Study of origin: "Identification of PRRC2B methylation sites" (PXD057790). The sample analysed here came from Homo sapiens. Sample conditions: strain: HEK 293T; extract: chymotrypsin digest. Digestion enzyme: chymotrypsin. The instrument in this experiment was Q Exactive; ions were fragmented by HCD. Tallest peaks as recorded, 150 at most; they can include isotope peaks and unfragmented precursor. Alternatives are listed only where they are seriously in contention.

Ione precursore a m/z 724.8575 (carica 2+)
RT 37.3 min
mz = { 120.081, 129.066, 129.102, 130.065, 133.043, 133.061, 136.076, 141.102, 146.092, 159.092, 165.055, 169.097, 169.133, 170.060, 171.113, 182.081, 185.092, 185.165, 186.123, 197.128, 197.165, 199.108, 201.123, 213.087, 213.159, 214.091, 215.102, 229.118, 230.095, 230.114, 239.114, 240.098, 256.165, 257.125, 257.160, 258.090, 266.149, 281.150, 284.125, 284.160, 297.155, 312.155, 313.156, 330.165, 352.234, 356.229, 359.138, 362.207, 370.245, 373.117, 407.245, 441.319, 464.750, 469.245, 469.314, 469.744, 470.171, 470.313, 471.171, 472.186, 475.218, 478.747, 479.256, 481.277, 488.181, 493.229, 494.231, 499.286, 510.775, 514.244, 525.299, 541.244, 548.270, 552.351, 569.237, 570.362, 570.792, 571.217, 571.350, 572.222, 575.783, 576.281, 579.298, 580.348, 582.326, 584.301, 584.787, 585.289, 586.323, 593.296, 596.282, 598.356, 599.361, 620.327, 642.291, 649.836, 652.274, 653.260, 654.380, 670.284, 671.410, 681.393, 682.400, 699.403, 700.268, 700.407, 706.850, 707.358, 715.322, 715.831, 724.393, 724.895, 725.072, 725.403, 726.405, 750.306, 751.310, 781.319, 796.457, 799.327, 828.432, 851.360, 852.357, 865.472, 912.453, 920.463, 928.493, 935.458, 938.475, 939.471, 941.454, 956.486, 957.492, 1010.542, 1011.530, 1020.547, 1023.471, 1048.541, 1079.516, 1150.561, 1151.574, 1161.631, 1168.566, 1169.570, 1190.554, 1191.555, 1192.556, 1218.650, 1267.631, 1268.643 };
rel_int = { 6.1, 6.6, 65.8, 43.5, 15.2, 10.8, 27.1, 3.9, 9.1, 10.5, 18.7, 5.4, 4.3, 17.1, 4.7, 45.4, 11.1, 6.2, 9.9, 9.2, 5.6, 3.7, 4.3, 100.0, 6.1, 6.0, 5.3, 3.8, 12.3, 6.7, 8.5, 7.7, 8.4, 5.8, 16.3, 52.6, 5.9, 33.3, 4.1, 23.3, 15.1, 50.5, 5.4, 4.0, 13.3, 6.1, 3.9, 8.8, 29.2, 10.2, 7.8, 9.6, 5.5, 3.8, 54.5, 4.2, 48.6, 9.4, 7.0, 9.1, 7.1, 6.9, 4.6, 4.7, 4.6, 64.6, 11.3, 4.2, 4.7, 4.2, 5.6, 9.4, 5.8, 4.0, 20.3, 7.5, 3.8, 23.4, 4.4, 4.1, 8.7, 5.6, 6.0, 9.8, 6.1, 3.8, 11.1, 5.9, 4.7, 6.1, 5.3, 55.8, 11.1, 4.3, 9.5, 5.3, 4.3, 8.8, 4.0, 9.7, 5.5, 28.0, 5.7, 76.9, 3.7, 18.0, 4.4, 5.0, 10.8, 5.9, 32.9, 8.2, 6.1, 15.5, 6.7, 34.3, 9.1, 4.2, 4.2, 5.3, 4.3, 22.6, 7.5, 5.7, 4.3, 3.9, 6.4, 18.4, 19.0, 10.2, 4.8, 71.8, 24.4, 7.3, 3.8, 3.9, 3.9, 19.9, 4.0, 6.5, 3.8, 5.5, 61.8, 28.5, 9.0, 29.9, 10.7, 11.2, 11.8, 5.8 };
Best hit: AGKLVETPC(+57.02)PDVY (prob. 0.99)
Formula: C64H101N15O21S | Explained intensity: 64% | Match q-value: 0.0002 | Protein match: Procollagen-lysine,2-oxoglutarate 5-dioxygenase 1 (PLOD1, Q02809) | Order not fixed by the main ion series: A1-G2, P10-D11
Explained peaks:
| m/z | ion |
|---|---|
| 129.066 | b2 |
| 133.043 | imm. C(cam) |
| 136.076 | imm. Y |
| 171.113 | internal-TP-28 |
| 182.081 | y1 |
| 185.092 | internal-PD-28 |
| 185.165 | internal-LV-28 |
| 186.123 | internal-GK |
| 199.108 | internal-TP |
| 201.123 | internal-VE-28 |
| 213.087 | internal-PD |
| 213.159 | internal-LV |
| 214.091 | internal-PD isotope |
| 215.102 | internal-DV |
| 229.118 | internal-VE |
| 230.095 | internal-PC(+57.02)-28 |
| 257.160 | b3 |
| 258.090 | internal-PC(+57.02) |
| 281.150 | y2 |
| 312.155 | internal-PDV |
| 313.156 | internal-PDV isotope |
| 330.165 | internal-VET |
| 352.234 | b4-18 |
| 359.138 | internal-TPC(+57.02) |
| 370.245 | b4 |
| 373.117 | internal-C(+57.02)PD |
| 441.319 | a5 |
| 469.314 | b5 |
| 469.744 | b9-18(2+) |
| 470.171 | internal-PC(+57.02)PD |
| 470.313 | b5 isotope |
| 471.171 | internal-PC(+57.02)PD isotope |
| 472.186 | internal-C(+57.02)PDV |
| 475.218 | y4-18 |
| 478.747 | b9(2+) |
| 488.181 | internal-ETPC(+57.02) |
| 493.229 | y4 |
| 494.231 | y4 isotope |
| 569.237 | internal-PC(+57.02)PDV |
| 570.362 | a6 |
| 575.783 | b11-18(2+) |
| 576.281 | b11-18(2+) isotope |
| 580.348 | b6-18 |
| 584.787 | b11(2+) |
| 585.289 | b11(2+) isotope |
| 598.356 | b6 |
| 599.361 | b6 isotope |
| 653.260 | y5 |
| 671.410 | a7 |
| 681.393 | b7-18 |
| 682.400 | b7-18 isotope |
| 699.403 | b7 |
| 700.407 | b7 isotope |
| 750.306 | y6 |
| 751.310 | y6 isotope |
| 796.457 | b8 |
| 851.360 | y7 |
| 852.357 | y7 isotope |
| 928.493 | a9 |
| 938.475 | b9-18 |
| 939.471 | b9-18 isotope |
| 956.486 | b9 |
| 957.492 | b9 isotope |
| 1150.561 | b11-18 |
| 1151.574 | b11-18 isotope |
| 1168.566 | b11 |
| 1169.570 | b11 isotope |
| 1267.631 | b12 |
| 1268.643 | b12 isotope |